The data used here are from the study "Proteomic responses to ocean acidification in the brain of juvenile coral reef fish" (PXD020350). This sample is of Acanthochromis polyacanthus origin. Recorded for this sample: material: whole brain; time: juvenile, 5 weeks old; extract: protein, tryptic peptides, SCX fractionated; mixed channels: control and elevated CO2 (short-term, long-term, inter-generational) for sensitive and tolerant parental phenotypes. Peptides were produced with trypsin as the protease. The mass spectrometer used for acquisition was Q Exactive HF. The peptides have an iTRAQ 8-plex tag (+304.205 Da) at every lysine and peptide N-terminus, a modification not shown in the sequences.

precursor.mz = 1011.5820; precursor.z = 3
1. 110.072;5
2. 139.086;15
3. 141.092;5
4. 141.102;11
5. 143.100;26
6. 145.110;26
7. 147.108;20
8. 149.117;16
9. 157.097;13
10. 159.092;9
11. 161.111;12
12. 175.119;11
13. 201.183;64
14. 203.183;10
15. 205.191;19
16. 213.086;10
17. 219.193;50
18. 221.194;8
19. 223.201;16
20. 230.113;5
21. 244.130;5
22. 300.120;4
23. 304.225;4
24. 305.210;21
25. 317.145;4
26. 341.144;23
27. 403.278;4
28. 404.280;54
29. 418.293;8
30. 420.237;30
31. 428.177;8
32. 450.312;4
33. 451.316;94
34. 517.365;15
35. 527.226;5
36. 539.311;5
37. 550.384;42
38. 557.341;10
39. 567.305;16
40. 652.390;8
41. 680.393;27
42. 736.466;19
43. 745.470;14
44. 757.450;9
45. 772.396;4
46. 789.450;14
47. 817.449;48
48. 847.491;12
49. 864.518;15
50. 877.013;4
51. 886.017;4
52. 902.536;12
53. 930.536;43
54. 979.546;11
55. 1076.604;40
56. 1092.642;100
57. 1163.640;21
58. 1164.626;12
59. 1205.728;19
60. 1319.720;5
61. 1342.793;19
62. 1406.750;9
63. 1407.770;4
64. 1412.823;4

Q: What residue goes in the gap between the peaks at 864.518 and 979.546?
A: They sit 115.028 apart, and that matches aspartate (D) (residue mass 115.027).

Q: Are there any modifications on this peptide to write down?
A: No, there is none to report.

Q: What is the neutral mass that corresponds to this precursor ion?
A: Mass (neutral) 3031.724 Da, computed as (m/z − 1.00728) × 3.

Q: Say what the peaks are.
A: y1 +K = 451.316, y2 +V = 550.384, y3 +W = 736.466, y4 +Q = 864.518, y5 +D = 979.546, y6 +P = 1076.604, y7 +S = 1163.640, y9 +GV = 1319.720, y10 +S = 1406.750, b1 +V = 404.280, b2 +L = 517.365, b4 +LD = 745.470, b10 = 1412.823, b11++ +T = 757.450, b14++ +LSG = 886.017, y4-NH3 = 847.491, b14-H2O++ = 877.013, int. SGV = 244.130, int. SPD = 300.120, int. PDQ = 341.144, int. SPDQ = 428.177, int. PDQW = 527.226, Imm-W = 159.092, intact tag = 305.210

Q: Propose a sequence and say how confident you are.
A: VLLDRPETAITLSGVSPDQWVK
Assignment confidence: very high
Probable second peptide in the scan: DFLHLPPEIVPATLR/2 at m/z 1011.58, with y1 = 175.119, y5 = 557.341, b2 = 567.305, b3 = 680.393, b4 = 817.449, b5 = 930.536, y10 = 1092.642, y11 = 1205.728